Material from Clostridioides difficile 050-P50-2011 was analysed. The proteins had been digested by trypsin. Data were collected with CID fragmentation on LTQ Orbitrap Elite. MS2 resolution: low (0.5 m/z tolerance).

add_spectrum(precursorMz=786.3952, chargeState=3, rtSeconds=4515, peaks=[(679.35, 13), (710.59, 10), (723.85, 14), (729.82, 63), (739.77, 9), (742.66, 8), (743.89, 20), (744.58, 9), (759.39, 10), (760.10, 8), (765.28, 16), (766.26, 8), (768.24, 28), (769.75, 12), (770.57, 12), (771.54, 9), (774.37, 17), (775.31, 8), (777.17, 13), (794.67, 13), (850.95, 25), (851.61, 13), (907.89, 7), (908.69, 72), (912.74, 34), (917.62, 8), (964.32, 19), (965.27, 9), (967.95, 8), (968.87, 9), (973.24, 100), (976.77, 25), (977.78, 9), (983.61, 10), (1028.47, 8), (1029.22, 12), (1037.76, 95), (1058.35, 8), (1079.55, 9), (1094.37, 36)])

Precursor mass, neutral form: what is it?
2356.164 Da, where the mass equals 3 times (m/z − 1.00728).

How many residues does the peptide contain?
21 residues.

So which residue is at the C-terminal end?
Arginine, written R.

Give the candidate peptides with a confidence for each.
1. GLLEEDLTEM[Oxidation]NLSSVGDIIHR (0.99)

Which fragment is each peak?
710.59 [y6], 729.82 [y19+++], 742.66 [a7], 743.89 [y13++], 794.67 [y14++], 850.95 [y15++], 908.69 [y16++], 973.24 [y17++], 983.61 [y9], 1037.76 [y18++], 1094.37 [y19++]